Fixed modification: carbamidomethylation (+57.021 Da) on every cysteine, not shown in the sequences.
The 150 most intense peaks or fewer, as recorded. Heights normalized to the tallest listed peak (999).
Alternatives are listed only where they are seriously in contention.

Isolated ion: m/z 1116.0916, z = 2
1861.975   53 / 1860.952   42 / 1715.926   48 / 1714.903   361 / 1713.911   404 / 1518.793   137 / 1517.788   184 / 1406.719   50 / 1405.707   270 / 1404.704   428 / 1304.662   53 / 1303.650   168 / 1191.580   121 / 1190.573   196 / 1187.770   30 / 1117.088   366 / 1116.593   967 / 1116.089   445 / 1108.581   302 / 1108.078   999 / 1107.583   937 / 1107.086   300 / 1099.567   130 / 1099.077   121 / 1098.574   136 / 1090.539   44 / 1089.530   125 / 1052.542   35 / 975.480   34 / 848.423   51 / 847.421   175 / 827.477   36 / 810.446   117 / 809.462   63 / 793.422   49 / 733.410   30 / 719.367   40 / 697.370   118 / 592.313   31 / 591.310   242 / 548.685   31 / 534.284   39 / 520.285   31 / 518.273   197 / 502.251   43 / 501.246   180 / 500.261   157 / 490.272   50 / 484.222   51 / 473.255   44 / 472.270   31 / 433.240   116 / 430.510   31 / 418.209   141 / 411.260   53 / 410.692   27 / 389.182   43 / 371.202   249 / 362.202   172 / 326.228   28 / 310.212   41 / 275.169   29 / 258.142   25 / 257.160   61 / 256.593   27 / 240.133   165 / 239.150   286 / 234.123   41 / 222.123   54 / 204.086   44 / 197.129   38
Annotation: PV internal 197.129 | b2-H2O+ 239.150 | b2-NH3+ 240.133 | b2+ 257.160 | y2-NH3+ 258.142 | y2+ 275.169 | PVI internal 310.212 | y3+ 362.202 | b3+ 371.202 | PVIT internal 411.260 | y4+ 433.240 | a4+ 490.272 | b4-H2O+ 500.261 | b4-NH3+ 501.246 | b4-NH3+ M+1 502.251 | b4+ 518.273 | y5+ 534.284 | y6+ 591.310 | y6+ M+1 592.313 | b6-NH3+ 697.370 | y7+ 719.367 | b7-H2O+ 809.462 | b7-NH3+ 810.446 | b7+ 827.477 | y9+ 847.421 | y9+ M+1 848.423 | y10+ 975.480 | y11+ 1089.530 | y11+ M+1 1090.539 | parent-H2O++ 1107.086 | parent-NH3++ 1107.583 | parent-NH3++ M+1 1108.078 | parent-NH3++ M+2 1108.581 | parent++ 1116.089 | parent++ M+1 1116.593 | parent++ M+2 1117.088 | y12+ 1190.573 | y12+ M+1 1191.580 | y13+ 1303.650 | y13+ M+1 1304.662 | y14+ 1404.704 | y14+ M+1 1405.707 | y14+ M+2 1406.719 | y15+ 1517.788 | y15+ M+1 1518.793 | y17+ 1713.911 | y17+ M+1 1714.903 | y18+ 1860.952
Plausible peptides:
- QKNFPVITITNQGAQGTASQK (confidence 0.99)
PTMs: none
Formula: C96H159N29O32
Calculated mass: 2230.1706 Da
Precursor error: -0.9 ppm
Matched intensity: 89%
Bonds covered: 16 of 20
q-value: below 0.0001
Protein match: Aminopeptidase (TRIADDRAFT_36517, B3S7T8)
Observed mass: 2230.169 Da
Residues the ladder does not order: Q1-K2, P5-V6, G13-A14, Q20-K21

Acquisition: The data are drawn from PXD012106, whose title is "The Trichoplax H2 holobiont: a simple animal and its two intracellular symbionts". The sample was prepared from Trichoplax sp. H2. Conditions of this sample: material: whole animals. Digestion was done with trypsin. For these measurements the instrument was Q Exactive and fragmentation was done by HCD.